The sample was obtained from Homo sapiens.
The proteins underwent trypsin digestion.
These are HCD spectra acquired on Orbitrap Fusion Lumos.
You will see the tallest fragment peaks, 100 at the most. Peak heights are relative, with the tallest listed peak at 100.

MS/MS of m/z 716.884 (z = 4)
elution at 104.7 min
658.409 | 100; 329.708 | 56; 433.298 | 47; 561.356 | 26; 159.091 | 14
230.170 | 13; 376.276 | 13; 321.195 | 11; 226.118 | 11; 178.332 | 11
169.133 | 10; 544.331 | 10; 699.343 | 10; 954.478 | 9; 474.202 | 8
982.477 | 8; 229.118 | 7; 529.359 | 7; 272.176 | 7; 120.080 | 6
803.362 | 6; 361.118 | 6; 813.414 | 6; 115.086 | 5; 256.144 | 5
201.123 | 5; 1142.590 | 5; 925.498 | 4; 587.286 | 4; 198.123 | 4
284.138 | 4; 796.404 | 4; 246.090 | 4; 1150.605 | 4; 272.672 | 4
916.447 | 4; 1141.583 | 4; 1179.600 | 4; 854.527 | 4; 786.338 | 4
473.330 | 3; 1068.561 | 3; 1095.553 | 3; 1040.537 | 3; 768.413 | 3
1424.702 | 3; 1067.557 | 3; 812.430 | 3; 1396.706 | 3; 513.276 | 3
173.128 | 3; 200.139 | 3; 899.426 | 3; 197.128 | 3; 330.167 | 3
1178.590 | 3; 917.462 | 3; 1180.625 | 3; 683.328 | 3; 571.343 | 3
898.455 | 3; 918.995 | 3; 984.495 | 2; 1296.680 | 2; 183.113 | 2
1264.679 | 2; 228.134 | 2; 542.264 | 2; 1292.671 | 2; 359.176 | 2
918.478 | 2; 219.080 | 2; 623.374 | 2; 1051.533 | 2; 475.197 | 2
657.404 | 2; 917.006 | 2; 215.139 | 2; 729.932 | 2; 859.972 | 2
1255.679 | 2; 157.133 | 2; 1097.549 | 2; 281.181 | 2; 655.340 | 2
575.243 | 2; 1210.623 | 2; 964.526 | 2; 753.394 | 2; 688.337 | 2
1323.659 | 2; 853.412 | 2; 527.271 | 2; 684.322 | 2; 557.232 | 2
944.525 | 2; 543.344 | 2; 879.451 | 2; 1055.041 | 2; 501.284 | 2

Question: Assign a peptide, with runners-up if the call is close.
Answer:
#1 IDMNLTDLLGELQRDPWPVPQGK(tmt), 0.99

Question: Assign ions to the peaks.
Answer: immonium W 159.091, int. PV-CO 169.133, int. PV 197.128, int. PQ-CO 198.123, int. NL-CO 200.139, a2 201.123, int. LT 215.139, int. PQ 226.118, int. NL 228.134, b2 229.118, intact tag 230.170, int. MN 246.090, int. PW-CO 256.144, y3-NH3^2+ 272.672, y3^2+ 281.181, int. PW 284.138, y4-NH3^2+ 321.195, y4^2+ 329.708, int. LTD 330.167, int. MNL 359.176, int. DMN 361.118, y1 376.276, y2 433.298, b4 474.202, int. LQRD 513.276, y3-H2O 543.344, y3-NH3 544.331, y3 561.356, b5 587.286, y4 658.409, b6 688.337, b7-NH3 786.338, b7 803.362, y6 854.527, b8-NH3 899.426, b8 916.447, b19-NH3^2+ 1095.553

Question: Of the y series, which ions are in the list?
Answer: y1, y2, y3, y4 and y6.

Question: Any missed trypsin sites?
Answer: Number missed: 1, directly after R14.

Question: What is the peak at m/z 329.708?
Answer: The ion y4^2+ gives the peak at m/z 329.708; it corresponds to the last 4 residues (PQGK), charge 2+.

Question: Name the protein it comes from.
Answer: Protein transport protein Sec23A (SEC23A, Q15436), residues 236 to 258.